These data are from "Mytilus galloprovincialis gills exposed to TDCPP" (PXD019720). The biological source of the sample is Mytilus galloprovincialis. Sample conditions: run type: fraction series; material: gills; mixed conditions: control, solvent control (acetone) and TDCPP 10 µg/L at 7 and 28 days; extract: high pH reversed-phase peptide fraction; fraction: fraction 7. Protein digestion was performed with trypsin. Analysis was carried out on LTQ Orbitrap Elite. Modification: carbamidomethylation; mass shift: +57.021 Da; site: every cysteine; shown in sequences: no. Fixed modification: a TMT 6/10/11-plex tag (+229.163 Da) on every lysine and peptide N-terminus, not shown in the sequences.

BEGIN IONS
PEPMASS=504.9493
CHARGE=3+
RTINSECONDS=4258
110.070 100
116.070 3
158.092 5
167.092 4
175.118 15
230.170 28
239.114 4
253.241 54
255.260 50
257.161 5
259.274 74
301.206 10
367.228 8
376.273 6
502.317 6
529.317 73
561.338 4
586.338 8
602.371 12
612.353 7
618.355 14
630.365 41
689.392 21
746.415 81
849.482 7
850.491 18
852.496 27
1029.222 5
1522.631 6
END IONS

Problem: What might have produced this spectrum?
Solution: ALDTHGAGLSSVR [99%]

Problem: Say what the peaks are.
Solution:
110.070: H immonium
158.092: y1-NH3
175.118: y1
230.170: whole tag
239.114: int. TH
257.161: y2-NH3
301.206: b1
529.317: b3
561.338: y5
602.371: a4
612.353: b4-H2O
618.355: y6
630.365: b4
689.392: y7
746.415: y8

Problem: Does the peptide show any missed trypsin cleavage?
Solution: No missed sites.